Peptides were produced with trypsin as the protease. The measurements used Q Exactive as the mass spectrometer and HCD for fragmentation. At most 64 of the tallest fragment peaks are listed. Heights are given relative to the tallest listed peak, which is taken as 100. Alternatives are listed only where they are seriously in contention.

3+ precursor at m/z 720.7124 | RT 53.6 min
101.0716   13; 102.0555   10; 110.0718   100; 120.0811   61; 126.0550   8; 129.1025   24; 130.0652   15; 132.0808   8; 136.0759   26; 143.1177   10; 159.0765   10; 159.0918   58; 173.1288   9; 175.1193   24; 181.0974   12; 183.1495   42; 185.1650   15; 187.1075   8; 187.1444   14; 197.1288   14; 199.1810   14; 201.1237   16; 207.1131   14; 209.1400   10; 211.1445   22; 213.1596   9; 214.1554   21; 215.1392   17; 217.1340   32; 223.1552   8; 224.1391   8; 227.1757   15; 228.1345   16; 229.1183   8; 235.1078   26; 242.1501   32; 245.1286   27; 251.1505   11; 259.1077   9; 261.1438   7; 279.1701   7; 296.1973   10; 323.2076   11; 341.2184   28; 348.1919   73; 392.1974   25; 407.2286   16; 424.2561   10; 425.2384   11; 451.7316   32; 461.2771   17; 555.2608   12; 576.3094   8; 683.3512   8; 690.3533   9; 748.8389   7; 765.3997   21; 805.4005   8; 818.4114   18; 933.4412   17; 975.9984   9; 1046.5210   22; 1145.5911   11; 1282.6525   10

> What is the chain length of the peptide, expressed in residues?
The peptide is 18 residues long.

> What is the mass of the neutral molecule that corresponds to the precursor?
That works out to 2159.115 Da: (m/z − 1.00728) × 3.

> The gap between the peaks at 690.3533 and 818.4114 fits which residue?
Taking the difference yields 128.0581, in agreement with glutamine (Q), residue mass 128.0586.

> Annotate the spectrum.
175.12 (y1) | 576.31 (y5) | 690.35 (y6) | 818.41 (y7) | 933.44 (y8) | 1046.52 (y9) | 1145.59 (y10) | 1282.65 (y11) | 211.14 (b2) | 765.40 (b6) | 183.15 (a2) | 392.20 (PFF internal) | 555.26 (PFFY internal) | 805.40 (PFFYLH internal) | 101.07 (imm Q) | 110.07 (imm H) | 120.08 (imm F) | 136.08 (imm Y)

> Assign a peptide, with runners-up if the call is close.
#1 IPPFFYLHVLDQNSNVTR | near certain, 99%

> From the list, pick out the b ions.
b2 and b6.

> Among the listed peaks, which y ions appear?
y1, y5, y6, y7, y8, y9, y10 and y11.